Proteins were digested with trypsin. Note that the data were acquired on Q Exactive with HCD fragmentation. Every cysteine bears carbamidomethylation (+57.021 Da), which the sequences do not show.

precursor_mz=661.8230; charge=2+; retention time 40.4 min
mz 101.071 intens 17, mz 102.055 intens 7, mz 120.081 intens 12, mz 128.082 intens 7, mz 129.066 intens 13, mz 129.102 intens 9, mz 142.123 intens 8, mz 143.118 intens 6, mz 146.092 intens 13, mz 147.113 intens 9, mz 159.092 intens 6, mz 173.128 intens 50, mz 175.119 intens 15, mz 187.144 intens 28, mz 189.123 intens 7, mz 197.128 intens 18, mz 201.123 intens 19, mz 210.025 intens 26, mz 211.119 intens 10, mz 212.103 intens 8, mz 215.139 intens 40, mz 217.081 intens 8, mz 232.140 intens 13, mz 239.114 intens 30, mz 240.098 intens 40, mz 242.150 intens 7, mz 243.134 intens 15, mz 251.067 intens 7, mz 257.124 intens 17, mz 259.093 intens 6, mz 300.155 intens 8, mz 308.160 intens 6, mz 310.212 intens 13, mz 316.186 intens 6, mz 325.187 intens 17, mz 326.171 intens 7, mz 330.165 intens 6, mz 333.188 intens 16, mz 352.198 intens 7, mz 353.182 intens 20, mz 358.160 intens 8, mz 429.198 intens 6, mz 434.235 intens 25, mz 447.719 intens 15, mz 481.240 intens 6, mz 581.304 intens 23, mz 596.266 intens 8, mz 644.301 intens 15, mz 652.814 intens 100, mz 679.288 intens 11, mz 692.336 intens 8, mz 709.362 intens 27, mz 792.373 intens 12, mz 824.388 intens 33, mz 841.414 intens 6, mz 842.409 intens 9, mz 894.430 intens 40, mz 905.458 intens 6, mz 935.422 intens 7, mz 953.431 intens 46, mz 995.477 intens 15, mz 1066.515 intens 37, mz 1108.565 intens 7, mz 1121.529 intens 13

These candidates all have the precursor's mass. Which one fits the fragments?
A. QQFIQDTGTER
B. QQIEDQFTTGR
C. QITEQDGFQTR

Choice B (QQIEDQFTTGR).

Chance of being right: 99%
Labelled peaks: p-H2O++ (652.814), y8 (953.431), b2-NH3 (240.098), int(IE-CO) (215.139), y9 (1066.515), y7 (824.388), b2-H2O (239.114), y6 (709.362), y4 (434.235), y5 (581.304), b3-NH3 (353.182), b2 (257.124), a1 (101.071), y3 (333.188), y1 (175.119), int(IE) (243.134), y2 (232.140), immonium F (120.081), b5-H2O (596.266), int(IED) (358.160), y6-NH3 (692.336), int(QI) (242.150), b3-H2O (352.198), y8-H2O (935.422), immonium E (102.055), b4-H2O (481.240)